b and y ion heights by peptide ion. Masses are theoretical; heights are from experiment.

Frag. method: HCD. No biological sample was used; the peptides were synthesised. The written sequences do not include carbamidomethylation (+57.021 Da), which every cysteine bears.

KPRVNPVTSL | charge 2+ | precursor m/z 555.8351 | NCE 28
132.102 120 y(1)
219.134 599 y(2)
298.187 50 b(5)^2
320.182 330 y(3)
346.714 470 b(6)^2
382.256 999 b(3)
396.248 839 b(7)^2
446.772 969 b(8)^2
490.288 500 b(9)^2
516.303 140 y(5)
595.367 370 b(5)
692.420 30 b(6)
791.489 829 b(7)
885.515 20 y(8)
892.536 310 b(8)
979.568 50 b(9)
982.568 130 y(9)

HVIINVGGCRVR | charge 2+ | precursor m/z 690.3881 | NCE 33
175.119 290 y(1)
237.135 999 b(2)
274.187 60 y(2)
350.219 350 b(3)
430.288 20 y(3)
459.240 10 y(8)^2
463.303 120 b(4)
515.782 60 y(9)^2
553.798 20 b(10)^2
572.324 310 y(10)^2
577.346 80 b(5)
603.332 10 b(11)^2
621.859 180 y(11)^2
647.341 40 y(5)
676.414 90 b(6)
704.362 140 y(6)
733.436 20 b(7)
803.430 50 y(7)
917.473 130 y(8)
1030.557 130 y(9)
1106.589 50 b(10)
1143.641 230 y(10)
1205.657 50 b(11)
1242.710 40 y(11)

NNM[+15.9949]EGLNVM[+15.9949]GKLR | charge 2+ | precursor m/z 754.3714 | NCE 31
175.119 749 y(1)
229.093 669 b(2)
288.203 480 y(2)
376.129 609 b(3)
473.319 450 y(4)
502.289 320 y(9)^2
620.355 460 y(5)
640.328 320 y(11)^2
833.466 809 y(7)
946.550 290 y(8)
1003.572 999 y(9)
1132.614 759 y(10)

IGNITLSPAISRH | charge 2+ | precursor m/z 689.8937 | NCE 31
156.077 50 y(1)
171.113 60 b(2)
285.156 749 b(3)
312.178 20 y(2)
340.696 20 y(6)^2
384.212 40 y(7)^2
398.240 100 b(4)
399.210 150 y(3)
491.277 20 y(9)^2
499.287 90 b(5)
512.294 50 y(4)
547.819 30 y(10)^2
604.841 30 y(11)^2
612.372 70 b(6)
633.352 70 y(12)^2
680.384 719 y(6)
699.404 40 b(7)
767.416 879 y(7)
880.500 529 y(8)
981.548 999 y(9)
1094.632 120 y(10)
1223.711 20 b(12)
1265.696 40 y(12)

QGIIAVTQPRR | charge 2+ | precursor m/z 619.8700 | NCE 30
175.119 874 y(1)
186.087 500 b(2)
299.171 999 b(3)
412.255 125 b(4)
414.246 250 y(7)^2
428.273 250 y(3)
470.788 250 y(8)^2
483.293 125 b(5)
527.330 125 y(9)^2
555.841 375 y(10)^2
556.331 125 y(4)
657.379 500 y(5)
756.448 375 y(6)
811.467 125 b(8)
827.485 749 y(7)
940.569 624 y(8)
1064.621 375 b(10)

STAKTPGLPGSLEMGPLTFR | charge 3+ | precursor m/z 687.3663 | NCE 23
175.119 20 y(1)
189.087 51 b(2)
317.190 122 y(5)^2
322.187 82 y(2)
345.700 20 y(6)^2
378.716 31 b(8)^2
388.219 31 b(4)
411.221 51 y(7)^2
423.235 102 y(3)
427.243 20 b(9)^2
455.753 41 b(10)^2
475.742 31 y(8)^2
489.267 61 b(5)
499.269 143 b(11)^2
532.284 61 y(9)^2
555.811 71 b(12)^2
620.333 540 b(13)^2
633.372 489 y(5)
643.341 51 b(7)
652.837 887 y(12)^2
685.853 204 b(14)^2
690.393 999 y(6)
714.364 184 b(15)^2
756.425 826 b(8)
786.416 41 y(15)^2
821.434 662 y(7)
836.940 10 y(16)^2
910.499 51 b(10)
936.506 41 y(18)^2
950.476 449 y(8)
997.531 112 b(11)
1063.560 71 y(9)
1110.615 61 b(12)
1150.593 10 y(10)
1207.614 41 y(11)
1239.658 82 b(13)
1304.667 31 y(12)

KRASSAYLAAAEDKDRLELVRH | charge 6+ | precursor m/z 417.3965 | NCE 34
156.077 789 y(1)
222.140 30 b(4)^2
265.656 70 b(5)^2
285.203 50 b(2)
301.174 470 b(6)^2
312.178 100 y(2)
382.706 859 b(7)^2
411.246 130 y(3)
427.574 130 y(10)^3
439.248 220 b(8)^2
443.272 90 b(4)
461.783 390 y(7)^2
470.588 110 y(11)^3
474.767 50 b(9)^2
494.267 639 y(12)^3
517.946 400 y(13)^3
519.296 280 y(8)^2
524.330 200 y(4)
530.305 140 b(5)
541.625 140 y(14)^3
583.344 749 y(9)^2
601.342 869 b(6)
640.857 919 y(10)^2
653.373 80 y(5)
705.378 999 y(11)^2
731.886 50 b(14)^2
740.897 839 y(12)^2
764.405 450 b(7)
776.416 290 y(13)^2
811.934 100 y(14)^2